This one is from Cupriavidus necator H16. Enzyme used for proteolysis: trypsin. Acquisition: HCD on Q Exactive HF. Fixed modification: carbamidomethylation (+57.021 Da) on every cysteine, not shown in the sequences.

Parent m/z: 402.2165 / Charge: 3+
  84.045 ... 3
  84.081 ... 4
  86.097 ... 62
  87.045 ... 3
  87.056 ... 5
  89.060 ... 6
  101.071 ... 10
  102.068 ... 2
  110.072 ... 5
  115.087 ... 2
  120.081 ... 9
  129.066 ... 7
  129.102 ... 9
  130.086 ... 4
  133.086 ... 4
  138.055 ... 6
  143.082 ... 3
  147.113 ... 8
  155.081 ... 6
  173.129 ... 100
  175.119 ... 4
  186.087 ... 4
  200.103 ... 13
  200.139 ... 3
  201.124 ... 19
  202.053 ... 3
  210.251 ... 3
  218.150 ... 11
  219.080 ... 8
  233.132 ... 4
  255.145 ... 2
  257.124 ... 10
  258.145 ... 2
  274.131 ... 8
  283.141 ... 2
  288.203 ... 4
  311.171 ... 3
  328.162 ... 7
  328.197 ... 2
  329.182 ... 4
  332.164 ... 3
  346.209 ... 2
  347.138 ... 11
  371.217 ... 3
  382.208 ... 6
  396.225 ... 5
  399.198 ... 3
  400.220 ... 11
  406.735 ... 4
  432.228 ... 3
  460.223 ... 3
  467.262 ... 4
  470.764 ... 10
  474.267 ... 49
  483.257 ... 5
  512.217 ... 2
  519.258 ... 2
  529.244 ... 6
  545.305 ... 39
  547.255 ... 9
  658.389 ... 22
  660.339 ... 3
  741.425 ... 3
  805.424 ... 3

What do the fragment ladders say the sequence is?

Neutral precursor mass: 1203.628 Da, from m/z 402.2165 at charge 3+.

y series, read from the C-terminus, starting from water plus a proton (19.018):
y1 147.113: +128.095 = K
y2 218.150: +71.037 = A
y3 346.209: +128.059 = Q
y? 474.267: +128.058 = possibly Q, or A + G
y? 545.305: +71.038 = A
y? 658.389: +113.084 = L/I
y? 805.424: +147.035 = M(+15.99)
Subtracting the last y ion from MH+: 399.21 = a stretch of undetermined residues

b series from the N-terminal end, starting value H+ (1.007):
b2 201.124: +200.117 = possibly L/I + S, or T + V
b3 258.145: +57.021 = G
b4 329.182: +71.037 = A
b5 400.220: +71.038 = A
b6 547.255: +147.035 = M(+15.99)
b7 660.339: +113.084 = L/I

These singly charged ions give only part of the sequence: <200.117>GAAM[Oxidation]LA<128.058>QAK. Each L may be isoleucine.

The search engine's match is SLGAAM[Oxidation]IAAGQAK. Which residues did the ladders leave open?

Gap 200.117 -> SL (200.116)
Gap 128.058 -> AG (128.059)
Calculated mass 1203.628 Da; observed 1203.628 Da.

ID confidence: confident, 99%
Peak labels:
147.113: y1
218.150: y2
346.209: y3
474.267: y5
545.305: y6
658.389: y7
805.424: y8
201.124: b2
258.145: b3
329.182: b4
400.220: b5
547.255: b6
660.339: b7
129.102: y1-H2O
130.086: y1-NH3
200.139: y2-H2O
328.197: y3-H2O
741.425: y8-CH4SO
311.171: b4-H2O
382.208: b5-H2O
483.257: b6-CH4SO
529.244: b6-H2O
173.129: a2
519.258: a6
115.087: AA-CO internal
129.066: GA internal
143.082: AA internal
186.087: GQ internal
200.103: QA internal
219.080: AM[Oxidation] internal
257.124: AGQ internal
328.162: AAGQ internal
332.164: AM[Oxidation]I internal
347.138: GAAM[Oxidation] internal
84.045: imm(Q-NH3)
84.081: imm(K-NH3)
86.097: imm(L/I)
101.071: imm(Q)